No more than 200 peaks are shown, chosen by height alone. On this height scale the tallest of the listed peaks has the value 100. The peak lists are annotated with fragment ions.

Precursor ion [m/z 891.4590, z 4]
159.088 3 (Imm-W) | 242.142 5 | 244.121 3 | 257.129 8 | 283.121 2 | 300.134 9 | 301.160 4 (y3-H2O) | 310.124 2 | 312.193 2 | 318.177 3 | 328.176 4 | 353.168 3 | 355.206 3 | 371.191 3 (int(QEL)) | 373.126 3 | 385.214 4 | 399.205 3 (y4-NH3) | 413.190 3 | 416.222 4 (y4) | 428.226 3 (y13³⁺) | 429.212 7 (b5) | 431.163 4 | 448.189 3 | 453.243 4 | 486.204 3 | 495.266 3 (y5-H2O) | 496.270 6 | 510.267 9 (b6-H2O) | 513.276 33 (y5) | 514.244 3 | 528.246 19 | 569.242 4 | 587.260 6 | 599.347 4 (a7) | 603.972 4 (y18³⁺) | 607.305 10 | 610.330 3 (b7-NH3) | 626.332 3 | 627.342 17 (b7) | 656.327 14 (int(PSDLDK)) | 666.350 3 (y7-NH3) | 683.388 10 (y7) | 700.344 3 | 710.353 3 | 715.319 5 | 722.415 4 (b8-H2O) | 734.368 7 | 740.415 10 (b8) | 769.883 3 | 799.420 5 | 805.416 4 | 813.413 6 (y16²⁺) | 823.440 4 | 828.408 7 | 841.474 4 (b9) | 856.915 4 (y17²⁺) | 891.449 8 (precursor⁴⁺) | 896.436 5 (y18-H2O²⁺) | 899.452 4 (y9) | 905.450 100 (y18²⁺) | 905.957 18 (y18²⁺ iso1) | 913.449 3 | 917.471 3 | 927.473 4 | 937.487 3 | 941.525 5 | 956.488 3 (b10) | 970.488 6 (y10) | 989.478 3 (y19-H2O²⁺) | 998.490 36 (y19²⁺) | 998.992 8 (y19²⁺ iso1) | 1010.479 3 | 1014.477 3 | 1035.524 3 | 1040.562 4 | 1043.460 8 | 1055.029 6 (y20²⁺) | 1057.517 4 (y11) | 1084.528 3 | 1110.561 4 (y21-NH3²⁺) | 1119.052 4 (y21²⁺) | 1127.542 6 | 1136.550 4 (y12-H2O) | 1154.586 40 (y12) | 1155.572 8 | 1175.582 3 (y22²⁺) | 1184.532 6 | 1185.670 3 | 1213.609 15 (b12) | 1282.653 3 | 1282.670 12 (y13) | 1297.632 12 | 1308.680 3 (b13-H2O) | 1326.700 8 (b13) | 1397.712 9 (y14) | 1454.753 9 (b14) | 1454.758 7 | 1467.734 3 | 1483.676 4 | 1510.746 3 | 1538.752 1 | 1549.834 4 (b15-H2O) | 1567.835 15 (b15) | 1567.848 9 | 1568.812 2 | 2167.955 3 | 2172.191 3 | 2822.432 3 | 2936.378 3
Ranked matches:
  TAGAQVVLTDQELQLWPSDLDKPSASEGLPPGSR (confident)
PTMs: none | Precursor mass error: +3.3 ppm | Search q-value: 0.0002 | Species: Mus musculus | Observed mass: 3561.807 Da | Order not shown by the fragments: T1-Q5, Q11-E12, D19-L20, S26-E27, G28-L29, P31-R34

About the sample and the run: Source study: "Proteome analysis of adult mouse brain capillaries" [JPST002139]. Sample from Mus musculus. Conditions of this sample: time: adult. The enzyme used for digestion was trypsin. The peptides were measured on TripleTOF 5600.